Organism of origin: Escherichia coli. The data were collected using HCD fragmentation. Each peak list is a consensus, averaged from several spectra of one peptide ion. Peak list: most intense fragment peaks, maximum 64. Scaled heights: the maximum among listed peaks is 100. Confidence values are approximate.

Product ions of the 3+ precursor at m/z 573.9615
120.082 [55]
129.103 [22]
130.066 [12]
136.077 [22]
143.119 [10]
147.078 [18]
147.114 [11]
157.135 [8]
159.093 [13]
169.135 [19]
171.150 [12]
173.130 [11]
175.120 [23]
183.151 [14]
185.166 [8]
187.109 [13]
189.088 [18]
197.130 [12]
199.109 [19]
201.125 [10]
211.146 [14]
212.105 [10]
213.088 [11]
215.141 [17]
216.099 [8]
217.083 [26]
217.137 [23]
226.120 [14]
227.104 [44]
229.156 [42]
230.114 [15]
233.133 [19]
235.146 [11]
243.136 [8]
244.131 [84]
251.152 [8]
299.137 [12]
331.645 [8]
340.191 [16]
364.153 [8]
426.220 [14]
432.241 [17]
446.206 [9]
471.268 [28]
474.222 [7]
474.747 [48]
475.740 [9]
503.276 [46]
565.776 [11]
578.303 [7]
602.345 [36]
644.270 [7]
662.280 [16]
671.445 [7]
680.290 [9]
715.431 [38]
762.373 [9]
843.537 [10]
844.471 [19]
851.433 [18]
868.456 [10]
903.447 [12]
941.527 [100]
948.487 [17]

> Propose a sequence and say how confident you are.
SEFSQTVPELVAWAR
Estimated probability: 99%

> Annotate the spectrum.
120.082  F immonium
159.093  W immonium
175.120  y1
189.088  a2
217.083  b2
340.191  int(PEL)
364.153  b3
432.241  y3
471.268  y8(2+)
503.276  y4
602.345  y5
662.280  b6-H2O
680.290  b6
715.431  y6
844.471  y7
941.527  y8

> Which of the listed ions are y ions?
y1, y3, y4, y5, y6, y7 and y8.